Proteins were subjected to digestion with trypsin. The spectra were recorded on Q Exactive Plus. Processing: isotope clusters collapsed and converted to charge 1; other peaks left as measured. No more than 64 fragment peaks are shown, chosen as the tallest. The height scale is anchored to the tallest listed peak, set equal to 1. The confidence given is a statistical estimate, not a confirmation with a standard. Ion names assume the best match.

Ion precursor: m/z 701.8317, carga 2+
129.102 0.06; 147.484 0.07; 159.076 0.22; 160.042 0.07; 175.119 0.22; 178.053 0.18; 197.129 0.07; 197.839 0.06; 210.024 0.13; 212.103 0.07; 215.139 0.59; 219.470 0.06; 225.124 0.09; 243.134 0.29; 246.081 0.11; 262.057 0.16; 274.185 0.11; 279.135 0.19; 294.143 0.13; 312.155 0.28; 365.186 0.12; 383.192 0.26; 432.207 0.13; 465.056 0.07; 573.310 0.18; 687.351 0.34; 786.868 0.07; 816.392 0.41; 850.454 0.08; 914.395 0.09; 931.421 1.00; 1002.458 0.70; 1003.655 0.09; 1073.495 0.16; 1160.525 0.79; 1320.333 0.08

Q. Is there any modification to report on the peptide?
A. No, there is none to report.

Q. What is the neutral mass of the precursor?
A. Result 1401.649 Da; calc: (m/z − 1.00728) × 2.

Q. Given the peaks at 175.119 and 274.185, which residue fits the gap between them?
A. Taking the difference yields 99.066, in agreement with valine (V), residue mass 99.068.

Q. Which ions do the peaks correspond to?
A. 175.119 y1; 274.185 y2; 573.310 y5; 687.351 y6; 816.392 y7; 931.421 y8; 1002.458 y9; 1073.495 y10; 1160.525 y11; 243.134 b2; 914.395 y8-17; 225.124 b2-18; 312.155 b3-18; 383.192 b4-18; 215.139 a2; 159.076 int SA

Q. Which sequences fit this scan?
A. ELSAADENGNQVR (confidence 0.99)